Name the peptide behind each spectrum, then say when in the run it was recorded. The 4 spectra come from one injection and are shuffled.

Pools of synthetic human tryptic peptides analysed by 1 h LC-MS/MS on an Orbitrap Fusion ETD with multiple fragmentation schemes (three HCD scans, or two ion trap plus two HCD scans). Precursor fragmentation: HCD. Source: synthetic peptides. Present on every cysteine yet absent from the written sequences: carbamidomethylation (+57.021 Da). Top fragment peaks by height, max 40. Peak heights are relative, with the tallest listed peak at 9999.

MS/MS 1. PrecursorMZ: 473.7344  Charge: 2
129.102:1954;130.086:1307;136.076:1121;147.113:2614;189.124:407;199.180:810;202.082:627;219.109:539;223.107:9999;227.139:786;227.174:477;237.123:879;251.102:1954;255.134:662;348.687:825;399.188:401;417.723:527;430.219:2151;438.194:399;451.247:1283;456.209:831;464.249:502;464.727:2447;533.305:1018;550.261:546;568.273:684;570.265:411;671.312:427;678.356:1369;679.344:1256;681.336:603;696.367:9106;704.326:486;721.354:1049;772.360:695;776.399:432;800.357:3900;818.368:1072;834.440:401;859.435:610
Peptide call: SYYRTEK (confidence 0.99)
Peak labels:
a2 223.11
y5 696.37
b6 800.36
y1 147.11
prec-H2O(2+) 464.73
y6(2+) 430.22
y1-H2O 129.10
b2 251.10
y5-H2O 678.36
y1-NH3 130.09
y5-NH3 679.34
imm(Y) 136.08
y4 533.31
y5(2+) 348.69
a6 772.36
y6 859.44
int YRTE 550.26
b5 671.31
b4 570.27
Eluted at 18.6 min

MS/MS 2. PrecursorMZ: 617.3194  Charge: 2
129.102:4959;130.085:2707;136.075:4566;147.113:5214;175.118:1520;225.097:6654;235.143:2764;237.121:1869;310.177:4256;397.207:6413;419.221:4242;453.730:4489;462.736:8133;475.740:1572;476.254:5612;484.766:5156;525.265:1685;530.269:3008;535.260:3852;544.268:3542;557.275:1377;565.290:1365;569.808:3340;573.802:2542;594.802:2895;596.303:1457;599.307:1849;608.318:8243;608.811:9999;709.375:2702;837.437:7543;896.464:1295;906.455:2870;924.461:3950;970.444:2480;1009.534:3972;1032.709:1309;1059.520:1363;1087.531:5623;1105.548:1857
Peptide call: SHSRQLQSYK (confidence 0.99)
Peak labels:
prec-NH3(2+) 608.81
prec-H2O(2+) 608.32
b8(2+) 462.74
b7 837.44
b2 225.10
y3 397.21
b9 1087.53
y1 147.11
y1-H2O 129.10
imm(Y) 136.08
b8-H2O(2+) 453.73
y2 310.18
b7(2+) 419.22
y8 1009.53
b8 924.46
b9-H2O(2+) 535.26
b9(2+) 544.27
b8-H2O 906.46
y1-NH3 130.09
b6 709.38
y9(2+) 573.80
y4 525.27
y9-NH3(2+) 565.29
a8 896.46
Eluted at 15.5 min

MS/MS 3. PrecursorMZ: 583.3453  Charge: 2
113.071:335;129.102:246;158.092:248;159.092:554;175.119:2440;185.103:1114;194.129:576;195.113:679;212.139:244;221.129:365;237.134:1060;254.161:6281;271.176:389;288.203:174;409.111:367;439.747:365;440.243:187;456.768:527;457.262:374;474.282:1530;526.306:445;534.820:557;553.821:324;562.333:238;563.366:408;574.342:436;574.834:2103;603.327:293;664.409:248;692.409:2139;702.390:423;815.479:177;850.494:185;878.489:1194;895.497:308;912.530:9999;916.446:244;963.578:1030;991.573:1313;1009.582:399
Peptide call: PRPLVEWLR (confidence 0.99)
Peak labels:
y7 912.53
b2 254.16
y1 175.12
b6 692.41
prec-NH3(2+) 574.83
y3 474.28
b8 991.57
b7 878.49
b2-NH3 237.13
a8 963.58
y8(2+) 534.82
imm(W) 159.09
y7(2+) 456.77
y8-NH3(2+) 526.31
prec-H2O(2+) 574.34
y5 702.39
b5 563.37
y2-NH3 271.18
b7(2+) 439.75
y7-NH3 895.50
y4 603.33
a6 664.41
y1-NH3 158.09
a7 850.49
y6 815.48
y2 288.20
Eluted at 40.3 min

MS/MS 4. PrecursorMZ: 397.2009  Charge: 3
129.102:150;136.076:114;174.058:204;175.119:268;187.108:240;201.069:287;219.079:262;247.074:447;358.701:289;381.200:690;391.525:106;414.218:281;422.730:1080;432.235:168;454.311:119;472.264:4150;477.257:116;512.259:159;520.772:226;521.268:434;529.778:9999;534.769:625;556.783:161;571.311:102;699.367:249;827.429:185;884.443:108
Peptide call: MDVQQRAWR (confidence 0.99)
Peak labels:
y8(2+) 529.78
y7(2+) 472.26
y6(2+) 422.73
b2 247.07
y8-NH3(2+) 521.27
y5(2+) 358.70
y6-NH3(2+) 414.22
y1 175.12
a2 219.08
y5-NH3 699.37
y8-H2O(2+) 520.77
y6-NH3 827.43
y3 432.24
prec-NH3(3+) 391.53
y4-NH3 571.31
Eluted at 23.2 min